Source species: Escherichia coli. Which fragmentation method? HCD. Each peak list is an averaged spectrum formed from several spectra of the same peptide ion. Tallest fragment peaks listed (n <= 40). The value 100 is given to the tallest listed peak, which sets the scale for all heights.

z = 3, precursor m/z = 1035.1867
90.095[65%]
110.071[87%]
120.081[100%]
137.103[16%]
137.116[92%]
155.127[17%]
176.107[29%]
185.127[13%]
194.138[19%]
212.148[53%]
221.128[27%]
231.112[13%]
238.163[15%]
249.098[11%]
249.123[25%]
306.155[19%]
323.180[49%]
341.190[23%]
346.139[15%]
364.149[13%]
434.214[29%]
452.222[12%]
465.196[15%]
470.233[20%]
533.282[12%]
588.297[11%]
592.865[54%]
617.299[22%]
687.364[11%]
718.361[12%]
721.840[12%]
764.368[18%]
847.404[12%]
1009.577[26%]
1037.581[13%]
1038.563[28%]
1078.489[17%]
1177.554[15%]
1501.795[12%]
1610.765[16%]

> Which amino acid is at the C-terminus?
K, lysine.

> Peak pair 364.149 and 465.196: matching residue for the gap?
The spacing comes out at 101.047. That corresponds to threonine (T), residue mass 101.048.

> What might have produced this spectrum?
FTDTK[+8.0142]GKEQHVTIPAHQVNAEFFEEGK[+8.0142]
ID confidence: secure

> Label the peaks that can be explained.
{"imm. H": 110.071, "imm. F": 120.081, "y1-H2O": 137.116, "y1": 155.127, "y2-H2O": 194.138, "y2": 212.148, "a2": 221.128, "b2-H2O": 231.112, "int. TK[+8.0142]": 238.163, "b2": 249.123, "int. PAH": 306.155, "y3-H2O": 323.180, "y3": 341.190, "b3-H2O": 346.139, "b3": 364.149, "int. PAHQ": 434.214, "y4-H2O": 452.222, "b4": 465.196, "y4": 470.233, "int. PAHQV": 533.282, "y5": 617.299, "y12^2": 721.840, "y6": 764.368, "y9": 1078.489, "y10": 1177.554, "y14": 1610.765}

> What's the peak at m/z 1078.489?
The peak at m/z 1078.489 is assigned to y9, which represents the last 9 residues (NAEFFEEGK), charge 1+.

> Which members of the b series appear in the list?
b2, b3 and b4.

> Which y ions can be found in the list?
y1, y2, y3, y4, y5, y6, y9, y10, y12 and y14.

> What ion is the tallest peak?
The signal at m/z 120.081 corresponds to imm. F, namely the immonium ion of phenylalanine.